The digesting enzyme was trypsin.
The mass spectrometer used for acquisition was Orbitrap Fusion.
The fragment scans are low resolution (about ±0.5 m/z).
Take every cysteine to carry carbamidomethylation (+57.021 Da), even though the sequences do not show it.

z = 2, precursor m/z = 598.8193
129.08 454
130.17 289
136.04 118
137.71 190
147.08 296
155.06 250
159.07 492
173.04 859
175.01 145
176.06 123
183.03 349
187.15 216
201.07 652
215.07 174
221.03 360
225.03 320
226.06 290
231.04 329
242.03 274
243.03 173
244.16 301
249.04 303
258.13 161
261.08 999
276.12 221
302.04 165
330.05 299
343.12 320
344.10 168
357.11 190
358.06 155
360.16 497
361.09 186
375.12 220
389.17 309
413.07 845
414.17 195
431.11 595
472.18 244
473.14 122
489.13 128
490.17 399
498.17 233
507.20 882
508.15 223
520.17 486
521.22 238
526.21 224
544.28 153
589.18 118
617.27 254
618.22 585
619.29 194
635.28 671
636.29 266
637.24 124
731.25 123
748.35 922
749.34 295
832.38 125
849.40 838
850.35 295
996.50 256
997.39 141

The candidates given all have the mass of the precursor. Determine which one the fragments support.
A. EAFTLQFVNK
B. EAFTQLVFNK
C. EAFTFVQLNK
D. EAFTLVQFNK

Option A. A count of matched b and y ions gives 10 for A, 8 for B, 7 for C and 8 for D.

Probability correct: 99%
Peaks accounted for: 129.08 y1-H2O, 147.08 y1, 173.04 a2, 183.03 b2-H2O, 201.07 b2, 261.08 y2, 330.05 b3-H2O, 360.16 y3, 431.11 b4-H2O, 489.13 y4-H2O, 507.20 y4, 508.15 y4 M+1, 544.28 b5-H2O, 635.28 y5, 636.29 y5 M+1, 748.35 y6, 749.34 y6 M+1, 832.38 y7-NH3, 849.40 y7, 850.35 y7 M+1, 996.50 y8, 997.39 y8 M+1